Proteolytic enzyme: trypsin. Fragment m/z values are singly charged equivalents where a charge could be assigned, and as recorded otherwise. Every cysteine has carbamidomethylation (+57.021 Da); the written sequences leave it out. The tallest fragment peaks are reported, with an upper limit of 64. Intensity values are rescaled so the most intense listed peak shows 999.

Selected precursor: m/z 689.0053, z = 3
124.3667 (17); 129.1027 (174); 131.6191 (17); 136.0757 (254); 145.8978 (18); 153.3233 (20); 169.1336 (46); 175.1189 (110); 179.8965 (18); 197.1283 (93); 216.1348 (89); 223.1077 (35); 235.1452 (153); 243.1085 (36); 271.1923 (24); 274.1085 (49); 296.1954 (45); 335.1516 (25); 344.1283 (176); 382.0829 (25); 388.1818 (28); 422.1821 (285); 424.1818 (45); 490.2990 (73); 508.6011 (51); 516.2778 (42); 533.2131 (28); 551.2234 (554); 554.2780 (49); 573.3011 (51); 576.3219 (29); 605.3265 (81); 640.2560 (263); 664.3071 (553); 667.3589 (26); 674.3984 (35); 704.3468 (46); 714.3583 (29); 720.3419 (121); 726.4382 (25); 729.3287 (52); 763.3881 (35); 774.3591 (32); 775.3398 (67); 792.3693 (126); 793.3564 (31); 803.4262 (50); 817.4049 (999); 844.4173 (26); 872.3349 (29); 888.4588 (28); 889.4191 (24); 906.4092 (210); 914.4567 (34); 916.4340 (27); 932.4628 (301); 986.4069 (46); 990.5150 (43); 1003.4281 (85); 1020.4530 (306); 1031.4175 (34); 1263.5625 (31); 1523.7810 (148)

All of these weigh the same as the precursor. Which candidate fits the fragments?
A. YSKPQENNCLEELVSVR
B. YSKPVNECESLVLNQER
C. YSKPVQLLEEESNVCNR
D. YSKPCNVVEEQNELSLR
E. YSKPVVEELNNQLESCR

Answer: E
Matches (b and y ions) = 1 for A, 2 for B, 1 for C, 2 for D and 10 for E.

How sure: confident, 99%
Annotated peaks:
* 136.0757 = Y immonium
* 169.1336 = int(PV-CO)
* 175.1189 = y1
* 197.1283 = int(PV)
* 216.1348 = int(SK)
* 223.1077 = a2
* 243.1085 = int(NQ)
* 296.1954 = int(PVV)
* 335.1516 = y2
* 422.1821 = y3
* 533.2131 = y4-H2O
* 551.2234 = y4
* 554.2780 = int(PVVEE)
* 664.3071 = y5
* 774.3591 = y6-H2O
* 775.3398 = y6-NH3
* 792.3693 = y6
* 803.4262 = b7
* 906.4092 = y7
* 914.4567 = b8-H2O
* 932.4628 = b8
* 1003.4281 = y8-NH3
* 1020.4530 = y8